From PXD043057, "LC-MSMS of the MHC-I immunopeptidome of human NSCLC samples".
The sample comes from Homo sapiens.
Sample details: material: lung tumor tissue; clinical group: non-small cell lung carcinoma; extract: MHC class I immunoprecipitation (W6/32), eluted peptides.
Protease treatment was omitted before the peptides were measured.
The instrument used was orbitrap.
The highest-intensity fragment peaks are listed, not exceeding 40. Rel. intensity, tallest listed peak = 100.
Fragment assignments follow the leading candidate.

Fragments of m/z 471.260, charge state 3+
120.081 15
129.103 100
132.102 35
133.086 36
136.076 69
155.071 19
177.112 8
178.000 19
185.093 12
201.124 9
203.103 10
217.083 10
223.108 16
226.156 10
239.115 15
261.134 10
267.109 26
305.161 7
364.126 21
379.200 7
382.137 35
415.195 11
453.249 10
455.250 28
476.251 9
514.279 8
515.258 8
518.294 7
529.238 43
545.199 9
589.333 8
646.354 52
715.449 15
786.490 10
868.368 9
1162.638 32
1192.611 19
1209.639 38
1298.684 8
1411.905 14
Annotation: y(1) +L at 132.10; y(6) at 715.45; y(7) +A at 786.49; b(3) +REE at 415.20; b(4) +N at 529.24; b(10) at 1209.64; b(10)-NH3 at 1192.61
Plausible peptides:
1. REENPALRKDAL | 0.99
Formula: C59H102N20O20 | Matched intensity: 21% | Backbone bonds with an ion: 6 of 11 | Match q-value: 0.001 | Organism: Homo sapiens